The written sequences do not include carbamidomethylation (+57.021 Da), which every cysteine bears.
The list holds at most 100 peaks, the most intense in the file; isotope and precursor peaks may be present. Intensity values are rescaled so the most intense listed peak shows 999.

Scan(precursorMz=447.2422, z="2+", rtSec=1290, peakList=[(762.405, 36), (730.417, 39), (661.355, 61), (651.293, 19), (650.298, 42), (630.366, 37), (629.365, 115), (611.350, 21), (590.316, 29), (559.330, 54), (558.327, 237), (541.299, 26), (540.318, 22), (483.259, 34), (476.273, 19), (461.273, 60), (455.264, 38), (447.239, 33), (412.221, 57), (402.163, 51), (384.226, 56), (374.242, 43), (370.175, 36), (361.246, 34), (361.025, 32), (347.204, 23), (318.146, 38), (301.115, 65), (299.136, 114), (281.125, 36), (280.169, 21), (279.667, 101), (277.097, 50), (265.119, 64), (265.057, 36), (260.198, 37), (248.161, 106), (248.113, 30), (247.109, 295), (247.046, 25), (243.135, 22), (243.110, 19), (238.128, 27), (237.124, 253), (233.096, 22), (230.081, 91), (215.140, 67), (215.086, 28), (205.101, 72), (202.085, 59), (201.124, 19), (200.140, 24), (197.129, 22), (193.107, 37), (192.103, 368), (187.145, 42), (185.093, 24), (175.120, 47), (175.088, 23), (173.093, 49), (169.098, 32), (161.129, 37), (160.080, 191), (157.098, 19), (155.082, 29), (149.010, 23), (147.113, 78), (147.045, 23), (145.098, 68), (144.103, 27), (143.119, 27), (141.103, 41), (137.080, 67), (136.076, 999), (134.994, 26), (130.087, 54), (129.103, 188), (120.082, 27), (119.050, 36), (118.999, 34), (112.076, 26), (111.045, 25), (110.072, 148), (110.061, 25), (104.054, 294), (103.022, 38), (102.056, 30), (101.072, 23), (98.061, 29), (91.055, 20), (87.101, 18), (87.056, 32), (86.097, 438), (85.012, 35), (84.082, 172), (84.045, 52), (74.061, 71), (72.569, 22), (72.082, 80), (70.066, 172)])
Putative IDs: {"YTAPSNLK": 0.99}
Mods: none | Formula: C40H64N10O13 | Monoisotopic mass: 892.4654 Da | Precursor error: +4.9 ppm | Share of listed intensity explained: 60% | Bond coverage: 7 of 7 | Organism: Kuenenia stuttgartiensis | Observed mass: 892.470 Da | Stretches of unproven order: none
Peak assignments:
| m/z | ion |
|---|---|
| 147.113 | y1 |
| 260.198 | y2 |
| 374.242 | y3 |
| 461.273 | y4 |
| 558.327 | y5 |
| 279.667 | y5++ |
| 629.365 | y6 |
| 730.417 | y7 |
| 265.119 | b2 |
| 129.103 | y1-H2O |
| 130.087 | y1-NH3 |
| 540.318 | y5-H2O |
| 541.299 | y5-NH3 |
| 611.350 | y6-H2O |
| 247.109 | b2-H2O |
| 318.146 | b3-H2O |
| 237.124 | a2 |
| 447.239 | precursor++ |
| 141.103 | int AP-CO |
| 145.098 | int TA-CO |
| 155.082 | int TA-H2O |
| 157.098 | int PS-CO |
| 169.098 | int AP |
| 173.093 | int TA |
| 185.093 | int PS |
| 202.085 | int SN |
| 281.125 | int PSN-H2O |
| 299.136 | int PSN |
| 370.175 | int APSN |
| 412.221 | int PSNL |
| 70.066 | imm. P |
| 74.061 | imm. T |
| 84.082 | imm. K-NH3 |
| 86.097 | imm. L/I |
| 87.056 | imm. N |
| 136.076 | imm. Y |
| 87.101 | imm. L/I iso1 |
| 137.080 | imm. Y iso1 |
| 238.128 | a2 iso1 |
| 248.113 | b2-H2O iso1 |
| 280.169 | y5++ iso1 |
| 559.330 | y5 iso1 |
| 630.366 | y6 iso1 |

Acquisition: Species in the dataset: Candidatus Kuenenia stuttgartensis and Candidatus Brocadia sapporoensis. Proteolytic enzyme: trypsin. Acquired on Q Exactive with HCD.